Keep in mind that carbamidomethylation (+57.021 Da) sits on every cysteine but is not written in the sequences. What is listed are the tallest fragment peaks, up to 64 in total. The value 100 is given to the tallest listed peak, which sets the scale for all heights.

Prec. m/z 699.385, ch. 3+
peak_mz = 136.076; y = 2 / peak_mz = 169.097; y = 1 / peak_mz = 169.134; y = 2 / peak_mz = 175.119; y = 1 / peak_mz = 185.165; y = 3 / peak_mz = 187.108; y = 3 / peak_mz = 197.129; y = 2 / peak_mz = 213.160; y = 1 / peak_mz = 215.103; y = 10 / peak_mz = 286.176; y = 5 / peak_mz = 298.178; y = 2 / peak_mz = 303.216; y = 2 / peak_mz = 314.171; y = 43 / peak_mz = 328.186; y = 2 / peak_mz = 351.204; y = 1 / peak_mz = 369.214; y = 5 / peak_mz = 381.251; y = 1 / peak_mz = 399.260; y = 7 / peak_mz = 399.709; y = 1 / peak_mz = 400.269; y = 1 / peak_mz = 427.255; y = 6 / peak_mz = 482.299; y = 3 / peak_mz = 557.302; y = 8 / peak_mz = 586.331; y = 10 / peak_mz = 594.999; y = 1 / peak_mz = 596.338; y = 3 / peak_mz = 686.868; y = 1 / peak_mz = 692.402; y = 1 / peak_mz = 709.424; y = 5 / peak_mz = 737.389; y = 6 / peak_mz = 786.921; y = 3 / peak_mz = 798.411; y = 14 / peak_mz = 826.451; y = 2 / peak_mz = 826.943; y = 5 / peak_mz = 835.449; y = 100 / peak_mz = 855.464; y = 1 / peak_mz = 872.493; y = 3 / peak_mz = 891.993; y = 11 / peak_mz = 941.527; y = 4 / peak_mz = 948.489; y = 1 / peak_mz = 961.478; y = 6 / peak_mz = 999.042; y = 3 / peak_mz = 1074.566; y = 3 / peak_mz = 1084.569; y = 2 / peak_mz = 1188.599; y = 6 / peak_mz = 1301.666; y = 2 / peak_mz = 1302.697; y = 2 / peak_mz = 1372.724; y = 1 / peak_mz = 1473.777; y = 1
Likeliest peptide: VDVIPVTAINLYPDGPEKR, probability 99%
Mods: none
Chemical formula: C95H154N24O29
Calculated monoisotopic mass: 2095.1314 Da
Matched intensity: 90%
Bond coverage: 14 of 18
What each peak is:
y15^2: 835.449
b3: 314.171
y7: 798.411
y16^2: 891.993
b2: 215.103
y5: 586.331
a4: 399.260
y13^2: 737.389
y8: 961.478
b4: 427.255
y10: 1188.599
y15-17^2: 826.943
a3: 286.176
internal PVTA: 369.214
y17^2: 941.527
internal PVTAI: 482.299
a2: 187.108
internal VI-28: 185.165
y18^2: 999.042
y14^2: 786.921
internal PVTAIN: 596.338
y9: 1074.566
internal DVI: 328.186
internal PVT: 298.178
y15-18^2: 826.451
internal PV-28: 169.134
internal PV: 197.129
y2: 303.216
immonium Y: 136.076
y13: 1473.777
y7^2: 399.709
y12^2: 686.868
y16^3: 594.999
y1: 175.119
internal VI: 213.160
y12: 1372.724

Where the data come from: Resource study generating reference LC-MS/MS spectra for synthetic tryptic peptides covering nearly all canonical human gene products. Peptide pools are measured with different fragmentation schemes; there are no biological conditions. Experimental condition: run type: standard. Method used for fragmentation: HCD. The peptides are synthetic standards.